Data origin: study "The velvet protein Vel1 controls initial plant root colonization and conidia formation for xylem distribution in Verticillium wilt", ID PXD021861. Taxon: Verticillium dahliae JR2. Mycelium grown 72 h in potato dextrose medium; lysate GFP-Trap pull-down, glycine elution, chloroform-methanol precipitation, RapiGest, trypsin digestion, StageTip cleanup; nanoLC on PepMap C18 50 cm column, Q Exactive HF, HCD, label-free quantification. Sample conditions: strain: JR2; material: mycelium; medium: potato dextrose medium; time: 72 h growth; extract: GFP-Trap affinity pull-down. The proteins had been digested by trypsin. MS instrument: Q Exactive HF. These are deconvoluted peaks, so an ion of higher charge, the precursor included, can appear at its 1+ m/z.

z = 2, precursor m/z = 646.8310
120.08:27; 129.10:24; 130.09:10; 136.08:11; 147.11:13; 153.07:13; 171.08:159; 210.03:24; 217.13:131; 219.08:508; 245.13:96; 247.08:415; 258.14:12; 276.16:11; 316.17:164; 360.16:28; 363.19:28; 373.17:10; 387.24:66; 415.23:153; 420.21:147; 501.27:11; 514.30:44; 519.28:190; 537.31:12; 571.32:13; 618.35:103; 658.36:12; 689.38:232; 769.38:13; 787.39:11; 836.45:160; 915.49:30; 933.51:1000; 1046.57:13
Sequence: DMIPFAVVGSEK 0.99
Chemical formula: C58H93N13O18S
Calculated mass: 1291.6482 Da
Explained intensity: 91%
Cleavages seen: 10 of 11
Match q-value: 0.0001
Assignments: 120.08 immonium F | 129.10 y1-H2O | 130.09 y1-NH3 | 147.11 y1 | 217.13 PF-CO internal | 219.08 a2 | 245.13 PF internal | 247.08 b2 | 258.14 y2-H2O | 276.16 y2 | 316.17 PFA internal | 360.16 b3 | 363.19 y3 | 373.17 VGSE internal | 415.23 PFAV internal | 420.21 y4 | 501.27 y5-H2O | 514.30 PFAVV internal | 519.28 y5 | 571.32 PFAVVG internal | 618.35 y6 | 689.38 y7 | 836.45 y8 | 915.49 y9-H2O | 933.51 y9